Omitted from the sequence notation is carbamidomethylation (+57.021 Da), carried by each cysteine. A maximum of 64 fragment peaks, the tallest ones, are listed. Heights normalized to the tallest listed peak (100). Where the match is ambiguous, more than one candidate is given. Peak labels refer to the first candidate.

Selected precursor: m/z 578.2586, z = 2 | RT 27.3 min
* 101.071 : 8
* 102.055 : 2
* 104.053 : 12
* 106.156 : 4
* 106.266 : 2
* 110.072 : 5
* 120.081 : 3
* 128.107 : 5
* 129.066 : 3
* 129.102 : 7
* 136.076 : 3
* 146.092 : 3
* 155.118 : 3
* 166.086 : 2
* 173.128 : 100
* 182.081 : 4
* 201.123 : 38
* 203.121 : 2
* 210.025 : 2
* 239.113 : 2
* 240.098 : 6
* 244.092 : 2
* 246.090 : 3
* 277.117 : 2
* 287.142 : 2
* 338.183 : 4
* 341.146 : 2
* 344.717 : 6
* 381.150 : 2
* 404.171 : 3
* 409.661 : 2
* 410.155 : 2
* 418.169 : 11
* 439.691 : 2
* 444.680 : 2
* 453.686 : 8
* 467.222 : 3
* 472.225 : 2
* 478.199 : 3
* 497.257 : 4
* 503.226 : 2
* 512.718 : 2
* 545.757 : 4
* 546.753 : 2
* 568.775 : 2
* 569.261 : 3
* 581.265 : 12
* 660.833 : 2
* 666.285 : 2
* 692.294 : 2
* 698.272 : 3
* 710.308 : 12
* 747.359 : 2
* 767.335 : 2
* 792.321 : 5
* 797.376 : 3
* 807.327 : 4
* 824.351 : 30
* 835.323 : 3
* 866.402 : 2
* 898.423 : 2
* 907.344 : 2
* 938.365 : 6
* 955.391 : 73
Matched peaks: 102.055 [imm. E] | 104.053 [imm. M] | 136.076 [imm. Y] | 173.128 [a2] | 182.081 [y1] | 201.123 [b2] | 244.092 [internal NE] | 246.090 [internal MN] | 338.183 [y2] | 467.222 [y3] | 478.199 [y7^2] | 581.265 [y4] | 692.294 [y5-18] | 710.308 [y5] | 807.327 [y6-17] | 824.351 [y6] | 938.365 [y7-17] | 955.391 [y7]
Best match: TVMNENERY
Match probability: 99%
PTMs: none
Calculated mass: 1154.5026 Da
Precursor error: +0.0 ppm
Bonds covered: 7 of 8
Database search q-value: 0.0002
Protein: Choline-phosphate cytidylyltransferase A (PCYT1A, P49585)
Position in protein: 125-133
Residues whose order the peaks leave open: T1-V2

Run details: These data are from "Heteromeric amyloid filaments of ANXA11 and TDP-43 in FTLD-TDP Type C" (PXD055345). organism=Homo sapiens. Sarkosyl-insoluble filaments were extracted from cortex of individuals with FTLD-TDP Type C and analysed by chymotryptic peptide mass spectrometry. The aim was to identify the proteins that make up the filaments, including ANXA11 together with TDP-43. Runs are STAGE-tip peptide fractions from two individuals. Recorded for this sample: material: prefrontal cortex, sarkosyl-insoluble filament extract; clinical group: FTLD-TDP type C; extract: sarkosyl-insoluble, chymotrypsin digest; fraction: 1. Proteins were proteolysed with chymotrypsin. Acquired on Q Exactive Plus with HCD.